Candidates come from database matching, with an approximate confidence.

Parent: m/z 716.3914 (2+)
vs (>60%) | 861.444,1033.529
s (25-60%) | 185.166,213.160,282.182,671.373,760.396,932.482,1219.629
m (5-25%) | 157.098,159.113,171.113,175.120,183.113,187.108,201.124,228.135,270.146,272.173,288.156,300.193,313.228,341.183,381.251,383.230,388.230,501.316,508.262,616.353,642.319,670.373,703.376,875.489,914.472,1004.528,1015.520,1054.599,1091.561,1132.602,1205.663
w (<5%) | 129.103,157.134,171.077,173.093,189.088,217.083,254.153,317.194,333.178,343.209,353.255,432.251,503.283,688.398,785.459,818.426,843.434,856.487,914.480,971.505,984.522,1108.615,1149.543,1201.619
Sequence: VLSVTATGSDLAAAR
Probability: 99%
PTMs: none | Molecular formula: C60H106N18O22 | Bonds covered: 11 of 14 | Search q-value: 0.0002 | Organism: Streptomyces rimosus | Observed mass: 1430.768 Da
Fragment assignments:
175.120  y1
317.194  y3
388.230  y4
501.316  y5
703.376  y7
760.396  y8
861.444  y9
932.482  y10
1033.529  y11
1132.602  y12
1219.629  y13
213.160  b2
300.193  b3
843.434  y9-H2O
914.472  y10-H2O
1015.520  y11-H2O
508.262  y11-H2O^2
1201.619  y13-H2O
282.182  b3-H2O
381.251  b4-H2O
185.166  a2
159.113  internal SV-CO
173.093  internal TA
183.113  internal LS-H2O
187.108  internal SV
201.124  internal LS
270.146  internal SVT-H2O
288.156  internal SVT

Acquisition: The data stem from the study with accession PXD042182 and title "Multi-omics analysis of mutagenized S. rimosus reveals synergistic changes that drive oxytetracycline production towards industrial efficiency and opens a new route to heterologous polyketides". Sample: Streptomyces rimosus subsp. rimosus. The sample: material: cells. Protease for the digest: trypsin. Tandem mass spectra were obtained on Q Exactive HF. Where isotope peaks gave a fragment's charge, it was converted to its singly charged m/z.